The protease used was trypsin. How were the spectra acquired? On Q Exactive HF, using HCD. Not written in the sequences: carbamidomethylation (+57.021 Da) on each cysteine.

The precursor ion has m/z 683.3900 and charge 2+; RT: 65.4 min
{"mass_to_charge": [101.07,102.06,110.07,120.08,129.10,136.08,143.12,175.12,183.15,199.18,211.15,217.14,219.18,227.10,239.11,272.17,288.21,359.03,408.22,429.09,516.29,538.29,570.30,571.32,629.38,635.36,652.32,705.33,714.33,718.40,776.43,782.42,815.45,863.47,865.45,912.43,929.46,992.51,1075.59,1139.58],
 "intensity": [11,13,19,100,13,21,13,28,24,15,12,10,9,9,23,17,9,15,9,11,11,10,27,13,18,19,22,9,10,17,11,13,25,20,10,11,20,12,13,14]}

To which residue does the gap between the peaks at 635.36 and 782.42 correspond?
It works out to 147.06, which fits phenylalanine (F) (residue mass 147.07).

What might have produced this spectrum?
ILPIM[Oxidation]FPSLYR
Est. probability: 99%

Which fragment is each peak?
| m/z | ion |
|---|---|
| 120.08 | imm(F) |
| 136.08 | imm(Y) |
| 175.12 | y1+ |
| 183.15 | internal LP-CO |
| 199.18 | a2+ |
| 211.15 | internal LP |
| 538.29 | y4+ |
| 570.30 | y9++ |
| 635.36 | y5+ |
| 782.42 | y6+ |
| 912.43 | y7-NH3+ |
| 929.46 | y7+ |
| 1075.59 | y9-CH4SO+ |
| 1139.58 | y9+ |

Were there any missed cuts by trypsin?
Missed cleavages: none.

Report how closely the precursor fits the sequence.
The calculated m/z is 683.3836, so the error is +9.4 ppm.